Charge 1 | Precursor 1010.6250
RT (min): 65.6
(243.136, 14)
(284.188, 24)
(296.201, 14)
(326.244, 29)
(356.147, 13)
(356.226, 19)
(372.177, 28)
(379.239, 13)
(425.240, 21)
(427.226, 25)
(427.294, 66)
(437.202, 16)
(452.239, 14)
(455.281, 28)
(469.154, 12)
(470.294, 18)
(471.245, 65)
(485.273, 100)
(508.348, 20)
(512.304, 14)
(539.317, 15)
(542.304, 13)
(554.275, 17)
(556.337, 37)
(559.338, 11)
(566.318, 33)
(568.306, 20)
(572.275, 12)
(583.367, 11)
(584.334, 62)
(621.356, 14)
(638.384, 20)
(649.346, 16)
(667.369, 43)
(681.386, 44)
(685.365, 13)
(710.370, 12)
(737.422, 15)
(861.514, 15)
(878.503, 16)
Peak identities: 427.294: y4, 556.337: y5 +E, 326.244: b3 +VLL, 455.281: b4 +E, 584.334: b5 +E, 681.386: b6 +P, 667.369: y6-H2O, 566.318: b5-H2O, 861.514: b8-H2O, 296.201: int(PVV), 356.147: int(EEP), 356.226: int(LLE), 372.177: int(LEE), 425.240: int(EPVV)
ID: VLLEEPVVL
Est. probability: 99%
Modified residues: none
Formula: C48H83N9O14
Theoretical neutral mass: 1009.6059 Da
Precursor mass error: +11.7 ppm
Matched intensity: 46%
Backbone bonds with an ion: 4 of 8
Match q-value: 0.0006
From protein: Aldo-keto reductase family 1 member A1 (AKR1A1, P14550)
Measured neutral mass: 1009.618 Da
Residues whose order the peaks leave open: V1-L3, V7-L9

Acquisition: The sample was prepared from Homo sapiens. Recorded for this sample: material: pancreatic islets; clinical group: non-diabetic donor; treatment: none (untreated); extract: HLA class I-bound peptides (W6/32 immunoprecipitation). Undigested sample; no protease applied. Recorded on timsTOF SCP.